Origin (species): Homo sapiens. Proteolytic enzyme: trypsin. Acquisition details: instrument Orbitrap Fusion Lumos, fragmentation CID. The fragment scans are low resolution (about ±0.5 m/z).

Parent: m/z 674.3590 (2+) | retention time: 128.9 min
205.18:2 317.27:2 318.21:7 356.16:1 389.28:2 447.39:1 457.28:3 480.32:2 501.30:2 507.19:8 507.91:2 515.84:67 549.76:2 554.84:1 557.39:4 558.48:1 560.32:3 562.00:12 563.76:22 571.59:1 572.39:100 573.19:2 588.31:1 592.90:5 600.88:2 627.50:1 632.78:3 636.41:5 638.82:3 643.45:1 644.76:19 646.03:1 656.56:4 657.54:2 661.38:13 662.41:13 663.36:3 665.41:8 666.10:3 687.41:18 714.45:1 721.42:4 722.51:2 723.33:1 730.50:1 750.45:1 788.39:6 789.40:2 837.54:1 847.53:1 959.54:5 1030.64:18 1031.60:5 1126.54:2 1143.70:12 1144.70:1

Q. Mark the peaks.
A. 205.18 [y1 +W]; 318.21 [y2 +L]; 389.28 [y3 +A]; 661.38 [y6 +TGN]; 317.27 [b1 +(+229.16)-S]; 501.30 [b3 +PS]; 687.41 [b5 +SV]; 788.39 [b6 +T]; 959.54 [b8 +GN]; 1030.64 [b9 +A]; 1143.70 [b10 +L]; 665.41 [precursor-H2O^2]; 789.40 [b6 M+1]; 1144.70 [b10 M+1]

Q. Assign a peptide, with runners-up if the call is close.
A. {"(+229.16)-SPSSVTGNALW": "99%"}